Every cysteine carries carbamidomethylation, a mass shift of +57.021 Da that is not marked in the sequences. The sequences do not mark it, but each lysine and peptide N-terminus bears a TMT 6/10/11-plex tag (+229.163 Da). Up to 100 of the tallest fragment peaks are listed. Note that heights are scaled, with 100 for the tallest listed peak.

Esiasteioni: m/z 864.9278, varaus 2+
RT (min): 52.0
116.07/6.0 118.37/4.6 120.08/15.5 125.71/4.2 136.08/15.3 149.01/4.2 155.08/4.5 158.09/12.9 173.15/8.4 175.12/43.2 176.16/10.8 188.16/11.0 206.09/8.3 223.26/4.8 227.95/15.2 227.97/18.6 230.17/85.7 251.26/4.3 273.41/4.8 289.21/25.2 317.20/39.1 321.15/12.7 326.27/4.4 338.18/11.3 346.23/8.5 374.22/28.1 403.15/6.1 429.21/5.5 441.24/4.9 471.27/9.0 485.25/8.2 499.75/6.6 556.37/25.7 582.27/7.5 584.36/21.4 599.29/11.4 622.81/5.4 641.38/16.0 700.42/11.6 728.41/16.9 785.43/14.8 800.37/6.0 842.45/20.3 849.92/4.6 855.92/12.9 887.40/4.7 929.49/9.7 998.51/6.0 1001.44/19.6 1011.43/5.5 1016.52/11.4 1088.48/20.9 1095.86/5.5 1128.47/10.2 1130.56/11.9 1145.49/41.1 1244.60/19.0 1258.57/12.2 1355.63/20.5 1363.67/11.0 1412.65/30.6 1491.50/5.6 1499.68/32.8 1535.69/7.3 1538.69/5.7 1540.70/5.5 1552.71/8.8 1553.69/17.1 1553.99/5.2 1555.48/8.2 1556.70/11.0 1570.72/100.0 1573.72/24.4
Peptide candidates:
  SGPLGSGGSSNNFYR (99%)
Explained intensity: 64%; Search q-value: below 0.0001; Measured neutral mass: 1727.841 Da
Peak assignments: 175.12 [y1], 338.18 [y2], 485.25 [y3], 599.29 [y4], 800.37 [y6], 887.40 [y7], 1001.44 [y9], 1088.48 [y10], 1145.49 [y11], 1258.57 [y12], 1355.63 [y13], 1412.65 [y14], 317.20 [b1], 374.22 [b2], 471.27 [b3], 584.36 [b4], 641.38 [b5], 728.41 [b6], 785.43 [b7], 842.45 [b8], 929.49 [b9], 1016.52 [b10], 1130.56 [b11], 1244.60 [b12], 158.09 [y1-NH3], 321.15 [y2-NH3], 582.27 [y4-NH3], 1128.47 [y11-NH3], 998.51 [b10-H2O], 289.21 [a1], 346.23 [a2], 556.37 [a4], 700.42 [a6], 855.92 [p-H2O^2+], 155.08 [GP internal], 403.15 [SSNN internal], 120.08 [imm(F)], 136.08 [imm(Y)], 230.17 [tag ion]

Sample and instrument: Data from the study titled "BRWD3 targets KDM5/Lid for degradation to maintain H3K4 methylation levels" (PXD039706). Source species: Drosophila melanogaster. Sample details: material: embryos; time: 18-24 h after egg laying; extract: anti-HA immunoprecipitation; mixed conditions: BRWD3-HA IP and Oregon-R control IP, 3 replicates each. Digestion: trypsin. Fragmentation was carried out by HCD, with Orbitrap Fusion as the instrument.